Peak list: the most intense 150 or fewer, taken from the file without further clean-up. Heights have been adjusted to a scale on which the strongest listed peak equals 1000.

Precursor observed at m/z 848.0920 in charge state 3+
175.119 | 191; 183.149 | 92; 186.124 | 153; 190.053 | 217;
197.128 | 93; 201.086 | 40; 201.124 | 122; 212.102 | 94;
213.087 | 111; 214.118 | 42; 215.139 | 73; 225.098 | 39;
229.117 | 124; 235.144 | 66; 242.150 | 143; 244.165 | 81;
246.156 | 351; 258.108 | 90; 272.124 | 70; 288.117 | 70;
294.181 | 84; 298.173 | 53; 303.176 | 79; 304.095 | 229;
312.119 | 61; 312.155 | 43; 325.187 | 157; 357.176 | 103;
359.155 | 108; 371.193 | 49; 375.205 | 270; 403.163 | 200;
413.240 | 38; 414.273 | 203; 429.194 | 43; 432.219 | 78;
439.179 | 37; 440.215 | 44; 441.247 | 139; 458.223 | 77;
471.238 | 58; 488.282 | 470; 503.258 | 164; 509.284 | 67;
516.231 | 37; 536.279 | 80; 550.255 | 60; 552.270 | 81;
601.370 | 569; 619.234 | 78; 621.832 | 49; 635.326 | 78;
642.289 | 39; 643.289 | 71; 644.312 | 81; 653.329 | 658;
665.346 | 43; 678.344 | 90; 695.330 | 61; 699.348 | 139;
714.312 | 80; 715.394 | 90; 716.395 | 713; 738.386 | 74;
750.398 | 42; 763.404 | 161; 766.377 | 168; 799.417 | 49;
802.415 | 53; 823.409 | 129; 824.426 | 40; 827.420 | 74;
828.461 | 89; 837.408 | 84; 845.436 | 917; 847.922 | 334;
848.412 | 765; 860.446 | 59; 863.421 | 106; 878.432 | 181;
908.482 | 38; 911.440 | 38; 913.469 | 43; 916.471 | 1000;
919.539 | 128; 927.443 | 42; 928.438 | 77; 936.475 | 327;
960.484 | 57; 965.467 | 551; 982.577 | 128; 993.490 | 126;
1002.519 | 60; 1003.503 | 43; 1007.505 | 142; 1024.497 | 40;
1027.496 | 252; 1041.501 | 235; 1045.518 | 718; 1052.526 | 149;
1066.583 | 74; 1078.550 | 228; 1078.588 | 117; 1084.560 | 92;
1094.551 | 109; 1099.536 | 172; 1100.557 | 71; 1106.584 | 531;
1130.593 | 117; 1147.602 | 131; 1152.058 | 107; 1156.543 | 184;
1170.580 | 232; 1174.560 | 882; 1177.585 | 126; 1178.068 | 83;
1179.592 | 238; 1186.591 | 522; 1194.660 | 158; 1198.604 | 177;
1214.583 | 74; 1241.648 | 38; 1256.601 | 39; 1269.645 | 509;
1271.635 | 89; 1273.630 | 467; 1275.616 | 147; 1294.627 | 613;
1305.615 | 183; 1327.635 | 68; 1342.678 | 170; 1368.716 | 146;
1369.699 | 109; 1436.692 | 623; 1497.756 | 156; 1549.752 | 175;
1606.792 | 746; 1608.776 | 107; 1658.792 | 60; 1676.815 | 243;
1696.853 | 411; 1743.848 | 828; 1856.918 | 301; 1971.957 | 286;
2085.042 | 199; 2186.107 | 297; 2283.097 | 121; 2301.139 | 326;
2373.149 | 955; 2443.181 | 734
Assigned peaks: 175.119 y1 +R, 246.156 y2 +A, 375.205 y3 +E, 488.282 y4 +L, 601.370 y5 +I, 716.395 y6 +D, 845.436 y7 +E, 916.471 y8 +A, 1045.518 y9 +E, 1174.560 y10 +E, 1273.630 y11 +V, 1436.692 y12 +Y, 1549.752 y13 +L, 1606.792 y14 +G, 1743.848 y15 +H, 1856.918 y16 +L, 1971.957 y17 +D, 2085.042 y18 +I, 2186.107 y19 +T, 2301.139 y20 +D, 1186.591 y21²⁺ +A, 2443.181 y22 +A, 242.150 b3 +VAA, 357.176 b4 +D, 458.223 b5 +T, 799.417 b8 +IDL, 936.475 b9 +H, 993.490 b10 +G, 1106.584 b11 +L, 1269.645 b12 +Y, 635.326 b12²⁺, 1368.716 b13 +V, 1497.756 b14 +E, 827.420 y7-H2O, 1027.496 y9-H2O, 1156.543 y10-H2O, 1256.601 y11-NH3, 766.377 y13-H2O²⁺, 863.421 y15-H2O²⁺, 2283.097 y20-H2O, 1177.585 y21-H2O²⁺, 1178.068 y21-NH3²⁺, 440.215 b5-H2O, 1608.776 b15-H2O, 908.482 a9, 1078.588 a11, 1241.648 a12, 1271.635 precursor²⁺, 197.128 int TI-H2O, 201.086 int EA, 201.124 int ID-CO, 215.139 int TI, 229.117 int ID, 258.108 int AAD, 288.117 int ADT, 359.155 int AADT, 429.194 int VEEA, 471.238 int HGLY
Putative peptide: VAADTIDLHGLYVEEAEDILEAR [99%]
PTMs: none | Theoretical neutral mass: 2541.2599 Da | Precursor mass error: -2.2 ppm | Explained intensity: 55% | Bond coverage: 22 of 22 | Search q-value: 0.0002

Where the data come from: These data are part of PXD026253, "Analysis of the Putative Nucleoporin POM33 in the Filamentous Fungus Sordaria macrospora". The sample was sourced from Sordaria macrospora. Sample details: material: mycelium; medium: biomalt maize medium (BMM), liquid; time: 3 days growth; extract: anti-TagRFP-T pulldown, in-gel tryptic digest. Digestion enzyme: trypsin. The spectra were recorded on Q Exactive HF. Fragments with a clear isotope pattern were recalculated as singly charged ions.